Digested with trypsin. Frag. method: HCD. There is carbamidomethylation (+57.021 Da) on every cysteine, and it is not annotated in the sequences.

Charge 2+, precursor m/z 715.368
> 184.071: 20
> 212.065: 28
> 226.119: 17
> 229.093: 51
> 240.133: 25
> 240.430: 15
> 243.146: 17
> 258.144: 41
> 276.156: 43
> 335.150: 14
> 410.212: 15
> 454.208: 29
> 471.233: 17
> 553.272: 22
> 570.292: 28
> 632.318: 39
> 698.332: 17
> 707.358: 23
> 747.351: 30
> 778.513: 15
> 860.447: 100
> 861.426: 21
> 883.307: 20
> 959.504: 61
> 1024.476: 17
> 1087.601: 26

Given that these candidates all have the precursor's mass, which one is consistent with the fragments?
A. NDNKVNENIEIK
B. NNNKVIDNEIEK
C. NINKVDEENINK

Answer: B (NNNKVIDNEIEK). b and y ions matched: 0 for A, 8 for B and 0 for C.

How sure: firm, 99%
Assigned peaks: y7 at 860.447, y8 at 959.504, b2 at 229.093, y2 at 276.156, y2-H2O at 258.144, y5 at 632.318, y6 at 747.351, b4-NH3 at 454.208, b2-NH3 at 212.065, y9 at 1087.601, b5-NH3 at 553.272, internal NK at 243.146, b4 at 471.233, b9-NH3 at 1024.476